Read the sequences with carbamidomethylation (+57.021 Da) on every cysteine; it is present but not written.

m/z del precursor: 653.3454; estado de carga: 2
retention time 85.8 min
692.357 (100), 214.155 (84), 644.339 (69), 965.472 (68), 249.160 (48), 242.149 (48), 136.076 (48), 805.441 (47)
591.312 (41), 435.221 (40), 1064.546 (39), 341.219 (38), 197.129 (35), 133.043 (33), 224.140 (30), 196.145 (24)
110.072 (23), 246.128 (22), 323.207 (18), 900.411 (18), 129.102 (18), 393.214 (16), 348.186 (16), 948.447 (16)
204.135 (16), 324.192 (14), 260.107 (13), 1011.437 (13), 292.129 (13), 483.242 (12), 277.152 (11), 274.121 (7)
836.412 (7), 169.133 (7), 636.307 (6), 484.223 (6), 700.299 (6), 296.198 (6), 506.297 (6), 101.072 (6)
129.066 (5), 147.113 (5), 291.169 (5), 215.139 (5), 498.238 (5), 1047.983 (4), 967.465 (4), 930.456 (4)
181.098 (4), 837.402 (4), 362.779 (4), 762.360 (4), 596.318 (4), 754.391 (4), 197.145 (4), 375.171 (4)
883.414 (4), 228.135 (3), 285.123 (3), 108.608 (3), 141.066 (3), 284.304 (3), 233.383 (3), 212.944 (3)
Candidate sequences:
  QLVCITGVSGSGK | high, 99%
PTMs: only the fixed ones
Calculated mass: 1304.6758 Da
Share of listed intensity explained: 73%
Bond coverage: 10 of 12
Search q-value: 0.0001
Taxon: Helicobacter pylori
Observed mass: 1304.676 Da
Matched peaks: 147.113: y1, 204.135: y2, 291.169: y3, 348.186: y4, 435.221: y5, 591.312: y7, 692.357: y8, 805.441: y9, 965.472: y10, 483.242: y10²⁺, 1064.546: y11, 242.149: b2, 341.219: b3, 129.102: y1-H2O, 948.447: y10-NH3, 224.140: b2-H2O, 323.207: b3-H2O, 324.192: b3-NH3, 484.223: b4-NH3, 596.318: b5-H2O, 754.391: b7-H2O, 101.072: a1, 214.155: a2, 644.339: parent-H2O²⁺, 197.129: int. IT-H2O, 215.139: int. IT, 246.128: int. CI-CO, 260.107: int. VC, 274.121: int. CI, 375.171: int. CIT, 133.043: Imm-C(cam)

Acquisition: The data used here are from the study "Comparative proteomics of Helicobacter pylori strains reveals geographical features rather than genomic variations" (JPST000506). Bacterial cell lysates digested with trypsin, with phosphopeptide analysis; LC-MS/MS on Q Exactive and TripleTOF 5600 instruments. Protein cleavage by trypsin.